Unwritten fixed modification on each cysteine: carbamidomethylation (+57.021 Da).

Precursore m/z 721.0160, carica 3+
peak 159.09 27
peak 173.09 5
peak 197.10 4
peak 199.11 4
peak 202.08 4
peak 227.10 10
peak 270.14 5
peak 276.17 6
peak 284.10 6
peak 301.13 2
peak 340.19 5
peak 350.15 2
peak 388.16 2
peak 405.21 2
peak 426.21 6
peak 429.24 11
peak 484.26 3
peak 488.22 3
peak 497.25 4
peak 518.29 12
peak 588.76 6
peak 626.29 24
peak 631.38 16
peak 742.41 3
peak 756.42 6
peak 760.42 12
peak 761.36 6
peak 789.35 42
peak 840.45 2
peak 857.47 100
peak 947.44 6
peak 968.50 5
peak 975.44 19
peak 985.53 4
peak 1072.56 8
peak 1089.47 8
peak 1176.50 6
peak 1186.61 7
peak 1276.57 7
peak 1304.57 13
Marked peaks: y2 276.17 | y3 405.21 | y4 518.29 | y5 631.38 | y6 760.42 | y7 857.47 | y7++ 429.24 | y8 985.53 | y9 1072.56 | y10 1186.61 | b4 426.21 | b5 497.25 | b6 626.29 | b7 789.35 | b8 975.44 | b8++ 488.22 | b9 1089.47 | b10 1176.50 | b10++ 588.76 | b11 1304.57 | y6-H2O 742.41 | y7-NH3 840.45 | y8-NH3 968.50 | y8-H2O++ 484.26 | b2-NH3 197.10 | a7 761.36 | a8 947.44 | a11 1276.57 | int PE-CO 199.11 | int NS 202.08 | int PE 227.10 | int WN 301.13 | int PEI 340.19 | int YW 350.15 | int WNS 388.16 | imm W 159.09
Peptide matches:
- GRPDAEYWNSQPEILERT - 99%
PTMs: none
Chemical formula: C94H141N27O32
Precursor mass error: +1.2 ppm
Intensity explained: 95%
Bonds covered: 13 of 17
Precursor neutral mass: 2160.026 Da

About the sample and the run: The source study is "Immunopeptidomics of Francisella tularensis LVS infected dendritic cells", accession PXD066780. No enzymatic digestion preceded the measurement of these peptides. Mass spectrometer used: Q Exactive.